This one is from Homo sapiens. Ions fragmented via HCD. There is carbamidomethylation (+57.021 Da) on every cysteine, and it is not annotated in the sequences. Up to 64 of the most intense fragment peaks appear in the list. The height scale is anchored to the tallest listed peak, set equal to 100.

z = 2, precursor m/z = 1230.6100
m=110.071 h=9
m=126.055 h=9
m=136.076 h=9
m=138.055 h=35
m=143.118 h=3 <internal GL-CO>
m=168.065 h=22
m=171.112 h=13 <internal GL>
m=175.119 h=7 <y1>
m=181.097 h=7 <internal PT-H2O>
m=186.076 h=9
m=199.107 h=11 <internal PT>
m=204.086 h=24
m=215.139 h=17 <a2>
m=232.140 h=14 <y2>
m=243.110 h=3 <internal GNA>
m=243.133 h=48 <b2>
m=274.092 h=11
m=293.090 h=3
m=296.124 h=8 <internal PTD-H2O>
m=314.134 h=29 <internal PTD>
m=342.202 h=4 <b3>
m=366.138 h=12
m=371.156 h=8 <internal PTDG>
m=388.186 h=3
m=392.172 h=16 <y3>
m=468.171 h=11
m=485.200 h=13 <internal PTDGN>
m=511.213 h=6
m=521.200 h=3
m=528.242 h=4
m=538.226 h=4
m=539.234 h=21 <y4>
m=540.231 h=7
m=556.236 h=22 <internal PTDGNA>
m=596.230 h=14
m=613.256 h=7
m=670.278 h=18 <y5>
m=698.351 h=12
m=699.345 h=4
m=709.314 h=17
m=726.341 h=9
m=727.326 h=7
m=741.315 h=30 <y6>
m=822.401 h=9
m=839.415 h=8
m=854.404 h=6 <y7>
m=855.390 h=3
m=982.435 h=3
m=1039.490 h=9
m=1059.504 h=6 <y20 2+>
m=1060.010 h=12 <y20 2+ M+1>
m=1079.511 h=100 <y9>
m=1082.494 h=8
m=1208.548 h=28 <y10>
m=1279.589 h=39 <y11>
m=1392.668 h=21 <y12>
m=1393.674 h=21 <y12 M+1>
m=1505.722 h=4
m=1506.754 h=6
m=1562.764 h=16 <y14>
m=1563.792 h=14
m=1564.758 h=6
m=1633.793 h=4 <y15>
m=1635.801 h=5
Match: LEVPTDGNAGLLAEPQIAMFCGR isolated at M+1
Posterior probability: 90%
Other possibilities: -
Modified residues: only the fixed ones; Organism: Homo sapiens; Neutral mass: 2459.205 Da (M+1 peak); Residues whose order the peaks leave open: L1-E2, P4-N8, G10-L11, P15-Q16